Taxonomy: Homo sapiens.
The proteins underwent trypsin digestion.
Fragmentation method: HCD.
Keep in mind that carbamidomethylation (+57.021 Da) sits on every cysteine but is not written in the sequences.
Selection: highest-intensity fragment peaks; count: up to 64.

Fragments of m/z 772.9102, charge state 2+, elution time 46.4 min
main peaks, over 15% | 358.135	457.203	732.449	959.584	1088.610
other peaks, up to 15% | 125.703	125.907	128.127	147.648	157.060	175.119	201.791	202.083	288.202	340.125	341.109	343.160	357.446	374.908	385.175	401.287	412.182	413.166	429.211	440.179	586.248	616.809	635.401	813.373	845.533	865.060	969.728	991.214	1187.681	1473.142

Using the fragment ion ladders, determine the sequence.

The neutral mass calculated from the precursor m/z 772.9102 and charge 2+ is 1543.806 Da.

y ions, from the C-terminus, starting at water plus a proton (19.018):
y1 175.119: +156.101 = R
y2 288.202: +113.083 = L/I
y3 401.287: +113.085 = L/I
y5 635.401: +234.114 = a mass that would fit A + Y, or F + S, or H + P
y6 732.449: +97.048 = P
y7 845.533: +113.084 = L/I
y8 959.584: +114.051 = N
y9 1088.610: +129.026 = E
y10 1187.681: +99.071 = V
Difference between MH+ and the last y ion: 357.13 = a gap of unknown composition

From the N-terminus, the b series, with one proton (1.007) as its origin:
b1 157.060: +156.053 = N with the terminal +42.01
b3 358.135: +201.075 = a mass that would fit N + S
b4 457.203: +99.068 = V
b5 586.248: +129.045 = E
b7 813.373: +227.125 = a mass that would fit A + R, or L/I + N, or Q + V

That gives (ac)-N(201.075 Da)VENLP(234.114 Da)LLR; these steps do not settle the rest. Each L may be isoleucine.

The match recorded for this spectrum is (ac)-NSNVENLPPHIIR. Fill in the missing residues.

SN accounts for the 201.075 gap (calc. 201.075).
PH accounts for the 234.114 gap (calc. 234.112).
Peptide mass: 1543.811 Da (calculated).

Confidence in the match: very high
Assigned peaks: 157.060 -> b1+ | 175.119 -> y1+ | 202.083 -> int SN | 288.202 -> y2+ | 340.125 -> b3-H2O+ | 341.109 -> b3-NH3+ | 343.160 -> int NVE | 358.135 -> b3+ | 401.287 -> y3+ | 429.211 -> a4+ | 440.179 -> b4-NH3+ | 457.203 -> b4+ | 586.248 -> b5+ | 635.401 -> y5+ | 732.449 -> y6+ | 813.373 -> b7+ | 845.533 -> y7+ | 959.584 -> y8+ | 1088.610 -> y9+ | 1187.681 -> y10+